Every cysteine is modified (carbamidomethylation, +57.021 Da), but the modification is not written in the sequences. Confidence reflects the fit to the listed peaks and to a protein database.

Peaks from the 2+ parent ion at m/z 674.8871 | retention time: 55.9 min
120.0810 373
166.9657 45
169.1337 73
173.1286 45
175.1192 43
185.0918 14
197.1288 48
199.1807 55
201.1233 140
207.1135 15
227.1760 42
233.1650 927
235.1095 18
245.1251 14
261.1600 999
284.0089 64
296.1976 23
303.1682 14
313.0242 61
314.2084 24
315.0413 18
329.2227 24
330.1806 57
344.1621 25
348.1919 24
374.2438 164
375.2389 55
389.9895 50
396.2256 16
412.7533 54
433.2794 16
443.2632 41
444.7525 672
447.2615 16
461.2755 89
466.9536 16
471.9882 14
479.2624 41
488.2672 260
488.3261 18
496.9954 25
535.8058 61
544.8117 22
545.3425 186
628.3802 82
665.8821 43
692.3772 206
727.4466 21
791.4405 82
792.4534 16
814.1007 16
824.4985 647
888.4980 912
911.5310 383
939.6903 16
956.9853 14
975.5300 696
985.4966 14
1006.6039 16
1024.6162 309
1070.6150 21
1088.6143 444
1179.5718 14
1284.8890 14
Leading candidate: FLLSPVM[+15.9949]GLLSR
ID confidence: 99%
Modified residues: oxidation on M7
Mass error: +0.9 ppm
Matched intensity: 93%
Observed mass: 1347.760 Da
Order not fixed by the main ion series: F1-L2, G8-L9, L10-S11
Peak annotations:
120.0810 373 imm(F)
166.9657 45 none
169.1337 73 int(PV-CO)
173.1286 45 int(LS-CO)
175.1192 43 y1
185.0918 14 int(SP)
197.1288 48 int(PV)
199.1807 55 int(LL-CO)
201.1233 140 int(LS)
207.1135 15 none
227.1760 42 int(LL)
233.1650 927 a2
235.1095 18 none
245.1251 14 y2-NH3
261.1600 999 b2
284.0089 64 none
296.1976 23 int(LLS-H2O)
303.1682 14 none
313.0242 61 none
314.2084 24 int(LLS)
315.0413 18 none
329.2227 24 none
330.1806 57 none
344.1621 25 int(PVM[+15.9949])
348.1919 24 none
374.2438 164 b3
375.2389 55 y3
389.9895 50 none
396.2256 16 y7++
412.7533 54 y8-CH4SO++
433.2794 16 a4
443.2632 41 b4-H2O
444.7525 672 y8++
447.2615 16 none
461.2755 89 b4
466.9536 16 none
471.9882 14 none
479.2624 41 y9-H2O++
488.2672 260 y9++
488.3261 18 none
496.9954 25 none
535.8058 61 y10-H2O++
544.8117 22 y10++
545.3425 186 y5
628.3802 82 y6-CH4SO
665.8821 43 precursor-H2O++
692.3772 206 y6
727.4466 21 y7-CH4SO
791.4405 82 y7
792.4534 16 none
814.1007 16 none
824.4985 647 y8-CH4SO
888.4980 912 y8
911.5310 383 y9-CH4SO
939.6903 16 none
956.9853 14 none
975.5300 696 y9
985.4966 14 none
1006.6039 16 none
1024.6162 309 y10-CH4SO
1070.6150 21 none
1088.6143 444 y10
1179.5718 14 none
1284.8890 14 none

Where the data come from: Sampled organism(s): Homo sapiens. The technique used to fragment the peptides was HCD.